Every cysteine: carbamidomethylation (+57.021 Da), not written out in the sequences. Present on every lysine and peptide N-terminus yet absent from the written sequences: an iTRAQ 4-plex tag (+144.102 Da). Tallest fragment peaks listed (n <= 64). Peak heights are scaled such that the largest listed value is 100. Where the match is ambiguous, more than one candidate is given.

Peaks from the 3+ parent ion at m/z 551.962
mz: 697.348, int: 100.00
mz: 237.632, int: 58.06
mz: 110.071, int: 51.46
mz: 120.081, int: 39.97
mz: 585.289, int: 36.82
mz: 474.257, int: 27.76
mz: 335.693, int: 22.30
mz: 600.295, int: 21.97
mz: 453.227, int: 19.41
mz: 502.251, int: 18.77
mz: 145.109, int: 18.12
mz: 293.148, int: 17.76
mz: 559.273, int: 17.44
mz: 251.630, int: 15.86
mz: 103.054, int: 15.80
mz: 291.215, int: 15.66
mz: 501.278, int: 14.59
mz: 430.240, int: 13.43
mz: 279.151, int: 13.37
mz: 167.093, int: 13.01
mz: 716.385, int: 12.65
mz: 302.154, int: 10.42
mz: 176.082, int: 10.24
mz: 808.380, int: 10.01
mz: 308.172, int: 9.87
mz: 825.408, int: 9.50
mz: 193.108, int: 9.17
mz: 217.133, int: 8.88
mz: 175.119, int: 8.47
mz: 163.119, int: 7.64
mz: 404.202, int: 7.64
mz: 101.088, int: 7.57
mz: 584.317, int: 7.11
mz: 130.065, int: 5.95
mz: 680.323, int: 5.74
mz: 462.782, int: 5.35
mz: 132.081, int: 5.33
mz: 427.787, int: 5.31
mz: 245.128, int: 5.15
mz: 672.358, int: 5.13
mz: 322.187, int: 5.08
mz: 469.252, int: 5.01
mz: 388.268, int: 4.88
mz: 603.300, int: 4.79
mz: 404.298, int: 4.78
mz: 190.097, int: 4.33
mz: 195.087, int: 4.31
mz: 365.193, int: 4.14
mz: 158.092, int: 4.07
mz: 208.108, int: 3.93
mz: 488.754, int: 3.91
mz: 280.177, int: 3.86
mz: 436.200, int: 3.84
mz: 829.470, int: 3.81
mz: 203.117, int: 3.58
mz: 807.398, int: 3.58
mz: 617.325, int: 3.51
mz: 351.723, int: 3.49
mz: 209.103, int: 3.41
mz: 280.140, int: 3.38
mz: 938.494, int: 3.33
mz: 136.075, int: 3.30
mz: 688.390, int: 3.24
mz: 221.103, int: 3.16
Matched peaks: [(697.348, "y5"), (110.071, "immonium H"), (120.081, "immonium F"), (585.289, "b4-18"), (474.257, "a3"), (600.295, "y4"), (453.227, "y3"), (502.251, "b3"), (145.109, "tag ion"), (293.148, "b4-18^2"), (251.630, "b3^2"), (167.093, "int. GH-28"), (716.385, "b5"), (302.154, "b4^2"), (808.380, "y6-17"), (308.172, "b1"), (825.408, "y6"), (217.133, "int. PF-28"), (175.119, "y1"), (680.323, "y5-17"), (245.128, "int. PF"), (322.187, "y2"), (603.300, "b4"), (195.087, "int. GH"), (365.193, "b2"), (158.092, "y1-17"), (280.177, "a1"), (436.200, "y3-17"), (829.470, "b6"), (938.494, "y7"), (136.075, "immonium Y"), (688.390, "a5")]
Peptide matches:
1) YGHTLIQPFMFR (confidence 99%)
Modifications: only the fixed ones | Share of listed intensity explained: 63% | Cleavages seen: 11 of 11 | From protein: Myeloperoxidase (MPO, P05164) | Residues: 500-511 | Protein's organism: Homo sapiens | Observed mass: 1652.864 Da

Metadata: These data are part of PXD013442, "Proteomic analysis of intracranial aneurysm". The material is from Homo sapiens. Sample details: material: brain vessel tissue; groups in itraq mix: control and three intracranial aneurysm subgroups (pooled). Protease used: trypsin. Which instrument and fragmentation? LTQ Orbitrap and HCD.